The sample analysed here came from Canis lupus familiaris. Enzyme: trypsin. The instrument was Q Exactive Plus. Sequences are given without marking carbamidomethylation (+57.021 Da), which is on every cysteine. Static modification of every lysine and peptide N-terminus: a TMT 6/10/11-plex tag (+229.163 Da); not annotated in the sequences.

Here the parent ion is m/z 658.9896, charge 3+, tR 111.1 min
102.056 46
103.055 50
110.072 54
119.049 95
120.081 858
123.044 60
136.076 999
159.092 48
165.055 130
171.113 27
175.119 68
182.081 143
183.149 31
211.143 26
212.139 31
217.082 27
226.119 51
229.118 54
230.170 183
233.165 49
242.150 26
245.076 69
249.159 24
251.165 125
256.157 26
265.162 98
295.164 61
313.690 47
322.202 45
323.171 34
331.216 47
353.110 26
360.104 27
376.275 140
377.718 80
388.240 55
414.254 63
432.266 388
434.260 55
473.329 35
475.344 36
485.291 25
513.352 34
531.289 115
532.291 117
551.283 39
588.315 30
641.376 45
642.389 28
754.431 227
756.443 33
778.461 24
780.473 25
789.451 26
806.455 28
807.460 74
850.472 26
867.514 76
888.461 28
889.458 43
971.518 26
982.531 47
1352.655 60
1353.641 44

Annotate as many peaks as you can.
y(1) +Y = 182.08, y(2) +L = 295.16, b(1) +T = 331.22, b(2) +T = 432.27, b(5) +PPQ = 754.43, b(6) +L = 867.51, b(7) +D = 982.53, b(2)-H2O = 414.25, b(11)-H2O = 1352.66, b(11)-NH3 = 1353.64, int(DE-CO) = 217.08, int(PQ) = 226.12, int(LD) = 229.12, int(QL) = 242.15, int(DE) = 245.08, int(PPQ) = 323.17, int(DED) = 360.10, int(PPQLD) = 551.28, imm(E) = 102.06, imm(F) = 120.08, imm(Y) = 136.08, whole tag = 230.17

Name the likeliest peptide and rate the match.
TTPPQLDEDGSYFLY
How sure: 0.99

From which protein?
Ig-like domain-containing protein (A0A8C0M9A5), residues 478 to 492 (other genes whose proteins hold it: 11).

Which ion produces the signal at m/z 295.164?
m/z 295.164 corresponds to y(2), i.e. the last 2 residues (LY), charge 1+.

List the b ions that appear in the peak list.
b1, b2, b5, b6 and b7.

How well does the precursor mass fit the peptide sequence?
Calculated m/z: 658.9893; error: +0.4 ppm.